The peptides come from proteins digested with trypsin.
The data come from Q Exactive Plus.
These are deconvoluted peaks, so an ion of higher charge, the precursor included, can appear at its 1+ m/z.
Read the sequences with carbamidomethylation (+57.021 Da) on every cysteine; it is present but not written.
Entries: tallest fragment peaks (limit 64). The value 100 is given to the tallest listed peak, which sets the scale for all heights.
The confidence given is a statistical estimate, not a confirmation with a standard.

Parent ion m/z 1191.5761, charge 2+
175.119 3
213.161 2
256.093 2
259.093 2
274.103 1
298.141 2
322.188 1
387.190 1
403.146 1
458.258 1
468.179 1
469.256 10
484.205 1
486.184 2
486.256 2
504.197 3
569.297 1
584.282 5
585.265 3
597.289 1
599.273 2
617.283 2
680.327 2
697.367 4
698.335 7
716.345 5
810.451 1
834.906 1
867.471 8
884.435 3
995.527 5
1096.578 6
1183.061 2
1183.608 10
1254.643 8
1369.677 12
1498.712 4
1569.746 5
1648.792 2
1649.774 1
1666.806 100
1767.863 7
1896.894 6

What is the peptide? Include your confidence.
LVGSEETPAEDASTQGLIDFFR
Confidence in the match: 0.99

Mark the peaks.
175.119	y1
213.161	b2
256.093	internal GSE-H2O
259.093	internal EE
274.103	internal GSE
298.141	internal PAE
322.188	y2
403.146	internal GSEE
458.258	a5
469.256	y3
484.205	internal PAEDA
486.256	b5
584.282	y4
597.289	b6-H2O
697.367	y5
698.335	b7-H2O
716.345	b7
810.451	y6
867.471	y7
884.435	b9
995.527	y8
1096.578	y9
1183.061	precursor-NH3++
1183.608	y10
1254.643	y11
1369.677	y12
1498.712	y13
1569.746	y14
1648.792	y15-H2O
1649.774	y15-NH3
1666.806	y15
1767.863	y16
1896.894	y17

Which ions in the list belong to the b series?
b2, b5, b7 and b9.